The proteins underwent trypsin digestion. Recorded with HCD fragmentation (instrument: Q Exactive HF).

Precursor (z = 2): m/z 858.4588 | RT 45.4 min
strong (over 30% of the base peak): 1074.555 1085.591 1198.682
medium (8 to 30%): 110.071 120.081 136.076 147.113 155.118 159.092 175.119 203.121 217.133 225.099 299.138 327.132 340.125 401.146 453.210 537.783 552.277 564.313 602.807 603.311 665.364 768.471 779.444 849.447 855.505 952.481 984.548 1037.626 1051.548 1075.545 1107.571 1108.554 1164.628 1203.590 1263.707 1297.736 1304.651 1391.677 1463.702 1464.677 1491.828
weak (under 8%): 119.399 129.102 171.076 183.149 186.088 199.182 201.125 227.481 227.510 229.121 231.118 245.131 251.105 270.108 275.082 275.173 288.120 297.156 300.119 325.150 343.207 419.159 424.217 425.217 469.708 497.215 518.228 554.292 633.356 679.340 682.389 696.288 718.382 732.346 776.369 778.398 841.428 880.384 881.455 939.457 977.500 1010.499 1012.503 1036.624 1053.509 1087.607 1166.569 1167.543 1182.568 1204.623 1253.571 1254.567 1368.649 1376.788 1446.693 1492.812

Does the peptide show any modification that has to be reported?
No modification to report.

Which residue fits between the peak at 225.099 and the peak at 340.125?
Gap of 115.026 observed, consistent with residue mass 115.027 for aspartate (D).

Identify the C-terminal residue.
R = arginine.

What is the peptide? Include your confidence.
  SHDIVLVAYSALGSQR: 99%

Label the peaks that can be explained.
immonium H 110.071
immonium Y 136.076
y(1) 175.119
b(2) 225.099
b(3) 340.125
a(4) 425.217
b(4) 453.210
b(5) 552.277
b(6) 665.364
y(7) 718.382
precursor-H2O^2 849.447
y(8) 881.455
y(9) 952.481
y(10) 1051.548
y(11) 1164.628
y(12) 1263.707
y(13) 1376.788
y(14) 1491.828

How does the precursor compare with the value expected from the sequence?
The m/z calculates to 858.4574, so the error is +1.6 ppm.

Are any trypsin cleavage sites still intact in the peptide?
None were missed.

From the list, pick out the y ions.
y1, y7, y8, y9, y10, y11, y12, y13 and y14.

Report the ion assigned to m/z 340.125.
For m/z 340.125, the assignment is b(3): the first 3 residues (SHD), charge 1+.